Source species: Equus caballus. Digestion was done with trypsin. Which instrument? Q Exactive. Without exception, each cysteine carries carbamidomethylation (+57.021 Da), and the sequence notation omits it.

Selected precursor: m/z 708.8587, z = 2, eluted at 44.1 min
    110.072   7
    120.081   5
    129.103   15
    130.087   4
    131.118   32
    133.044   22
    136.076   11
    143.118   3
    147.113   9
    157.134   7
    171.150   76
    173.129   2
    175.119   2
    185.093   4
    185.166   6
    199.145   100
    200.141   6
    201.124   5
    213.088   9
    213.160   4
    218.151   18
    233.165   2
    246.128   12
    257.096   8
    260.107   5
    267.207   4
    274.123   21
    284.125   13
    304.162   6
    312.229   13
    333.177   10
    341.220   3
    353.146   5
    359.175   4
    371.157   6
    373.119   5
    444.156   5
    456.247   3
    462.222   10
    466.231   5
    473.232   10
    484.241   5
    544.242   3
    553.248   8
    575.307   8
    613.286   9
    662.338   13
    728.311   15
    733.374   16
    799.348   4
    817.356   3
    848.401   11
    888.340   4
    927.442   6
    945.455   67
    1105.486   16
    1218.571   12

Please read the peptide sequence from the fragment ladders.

The precursor at m/z 708.8587 with charge 2+ has a neutral mass of 1415.703 Da.

Reading from the C-terminal end, the y series starts at water plus a proton (19.018):
y1 147.113: +128.095 = K
y2 218.151: +71.038 = A
y3 333.177: +115.026 = D
y4 462.222: +129.045 = E
y5 575.307: +113.085 = L/I
y6 662.338: +87.031 = S
y7 733.374: +71.036 = A
y8 848.401: +115.027 = D
y9 945.455: +97.054 = P
y10 1105.486: +160.031 = C(+57.02)
y11 1218.571: +113.085 = L/I
Subtract the last y ion from the whole peptide (MH+): 198.14 = a gap consistent with V + V

Reading the b ions from the N-terminus, with a proton (1.007) as the start:
b2 199.145: +198.138 = a gap consistent with V + V
b3 312.229: +113.084 = L/I

Together the steps give <gap 198.138>LCPDASLEDAK, with each open stretch written as its mass. Any L could be I.

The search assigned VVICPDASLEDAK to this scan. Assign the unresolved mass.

198.138: VV, 198.137 by calculation
Peptide mass: 1415.697 Da (calculated).

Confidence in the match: 99%
Peaks accounted for:
| m/z | ion |
|---|---|
| 199.145 | b2 |
| 171.150 | a2 |
| 945.455 | y9 |
| 133.044 | imm C(cam) |
| 274.123 | IC internal |
| 218.151 | y2 |
| 733.374 | y7 |
| 1105.486 | y10 |
| 129.103 | y1-H2O |
| 312.229 | b3 |
| 662.338 | y6 |
| 284.125 | PDA internal |
| 246.128 | IC-CO internal |
| 1218.571 | y11 |
| 848.401 | y8 |
| 462.222 | y4 |
| 333.177 | y3 |
| 473.232 | y9++ |
| 613.286 | PDASLE internal |
| 213.088 | PD internal |
| 147.113 | y1 |
| 575.307 | y5 |
| 553.248 | y10++ |
| 371.157 | PDAS internal |
| 185.166 | VI-CO internal |
| 927.442 | y9-H2O |
| 200.141 | y2-H2O |
| 373.119 | CPD internal |
| 444.156 | CPDA internal |
| 201.124 | y2-NH3 |
| 484.241 | PDASL internal |
| 130.087 | y1-NH3 |
| 213.160 | VI internal |
| 185.093 | PD-CO internal |
| 544.242 | y10-H2O++ |